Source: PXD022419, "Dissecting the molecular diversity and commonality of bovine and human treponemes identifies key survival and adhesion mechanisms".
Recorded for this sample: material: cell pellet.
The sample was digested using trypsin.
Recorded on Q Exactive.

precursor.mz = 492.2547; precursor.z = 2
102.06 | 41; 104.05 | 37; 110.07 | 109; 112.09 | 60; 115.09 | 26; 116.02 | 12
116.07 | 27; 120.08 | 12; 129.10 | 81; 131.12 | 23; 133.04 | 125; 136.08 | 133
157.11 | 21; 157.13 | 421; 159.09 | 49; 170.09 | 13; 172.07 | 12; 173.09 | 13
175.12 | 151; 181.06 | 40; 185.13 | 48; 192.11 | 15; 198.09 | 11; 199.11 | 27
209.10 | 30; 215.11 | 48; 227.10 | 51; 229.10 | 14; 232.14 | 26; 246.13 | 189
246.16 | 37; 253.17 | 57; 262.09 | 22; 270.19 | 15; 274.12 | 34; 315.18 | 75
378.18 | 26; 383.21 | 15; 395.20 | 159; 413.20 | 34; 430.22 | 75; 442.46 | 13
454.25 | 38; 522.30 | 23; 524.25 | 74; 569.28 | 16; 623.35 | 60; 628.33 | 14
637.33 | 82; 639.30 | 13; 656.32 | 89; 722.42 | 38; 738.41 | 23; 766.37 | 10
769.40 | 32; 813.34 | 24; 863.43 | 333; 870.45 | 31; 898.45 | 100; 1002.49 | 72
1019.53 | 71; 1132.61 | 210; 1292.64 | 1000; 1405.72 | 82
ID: NM[Oxidation]VTSLFR, probable, 90%
Modifications: oxidation on M2; Elemental formula: C42H70N12O13S; Monoisotopic mass: 982.4906 Da; Bonds covered: 4 of 7; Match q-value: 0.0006; Observed mass: 982.495 Da
Matched peaks: 104.05 immonium M, 112.09 immonium R-17, 120.08 immonium F, 157.11 y1-18, 175.12 y1, 198.09 b2-64, 262.09 b2, 522.30 y4, 623.35 y5, 722.42 y6